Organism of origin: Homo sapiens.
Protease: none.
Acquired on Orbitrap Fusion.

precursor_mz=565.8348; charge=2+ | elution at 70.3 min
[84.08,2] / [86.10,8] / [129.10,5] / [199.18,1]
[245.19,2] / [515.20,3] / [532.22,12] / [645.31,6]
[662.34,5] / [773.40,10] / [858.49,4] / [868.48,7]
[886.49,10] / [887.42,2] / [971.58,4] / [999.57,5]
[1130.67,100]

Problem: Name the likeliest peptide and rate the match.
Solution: RMEDIKILI (prob. 99%)

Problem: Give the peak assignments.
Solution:
m/z 245.19: y2
m/z 532.22: b4
m/z 645.31: b5
m/z 773.40: b6
m/z 886.49: b7
m/z 999.57: b8
m/z 515.20: b4-NH3
m/z 868.48: b7-H2O
m/z 858.49: a7
m/z 971.58: a8
m/z 1130.67: prec
m/z 84.08: imm. K-NH3
m/z 86.10: imm. L/I

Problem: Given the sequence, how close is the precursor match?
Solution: Error +1.9 ppm vs. calculated m/z 565.8337.

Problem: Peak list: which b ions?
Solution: b4, b5, b6, b7 and b8.